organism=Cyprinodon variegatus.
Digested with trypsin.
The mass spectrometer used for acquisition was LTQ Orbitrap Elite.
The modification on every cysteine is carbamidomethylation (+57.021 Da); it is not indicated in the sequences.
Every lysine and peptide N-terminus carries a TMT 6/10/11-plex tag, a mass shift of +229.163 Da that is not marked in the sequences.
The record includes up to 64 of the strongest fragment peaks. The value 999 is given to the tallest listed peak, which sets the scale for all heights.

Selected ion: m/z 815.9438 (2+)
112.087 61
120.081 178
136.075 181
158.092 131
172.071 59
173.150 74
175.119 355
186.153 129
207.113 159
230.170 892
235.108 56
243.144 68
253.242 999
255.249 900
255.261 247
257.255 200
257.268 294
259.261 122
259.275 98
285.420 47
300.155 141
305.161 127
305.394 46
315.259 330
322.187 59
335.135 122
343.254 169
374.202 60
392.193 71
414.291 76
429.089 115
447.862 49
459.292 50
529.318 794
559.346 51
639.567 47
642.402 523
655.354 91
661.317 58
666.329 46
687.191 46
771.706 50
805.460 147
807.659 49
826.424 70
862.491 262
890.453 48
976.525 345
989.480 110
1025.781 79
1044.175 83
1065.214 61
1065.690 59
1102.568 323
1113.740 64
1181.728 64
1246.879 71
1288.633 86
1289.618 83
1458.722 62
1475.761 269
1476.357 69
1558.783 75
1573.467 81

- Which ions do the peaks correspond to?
  112.087 -> imm(R-NH3) | 120.081 -> imm(F) | 136.075 -> imm(Y) | 158.092 -> y1-NH3 | 172.071 -> internal GN | 175.119 -> y1 | 207.113 -> internal FS-CO | 230.170 -> intact tag | 235.108 -> internal FS | 300.155 -> internal ADI | 305.161 -> y2-NH3 | 315.259 -> a1 | 322.187 -> y2 | 335.135 -> internal YGN | 343.254 -> b1 | 392.193 -> y3-NH3 | 414.291 -> b2 | 529.318 -> b3 | 642.402 -> b4 | 655.354 -> y5 | 805.460 -> b5 | 826.424 -> y7 | 862.491 -> b6 | 976.525 -> b7 | 989.480 -> y8 | 1102.568 -> y9 | 1288.633 -> y11

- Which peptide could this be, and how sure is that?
  LADIYGNVFSFR (prob. 99%)

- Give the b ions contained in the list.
  b1, b2, b3, b4, b5, b6 and b7.

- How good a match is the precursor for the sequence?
  The m/z calculates to 815.9432, so the error is +0.8 ppm.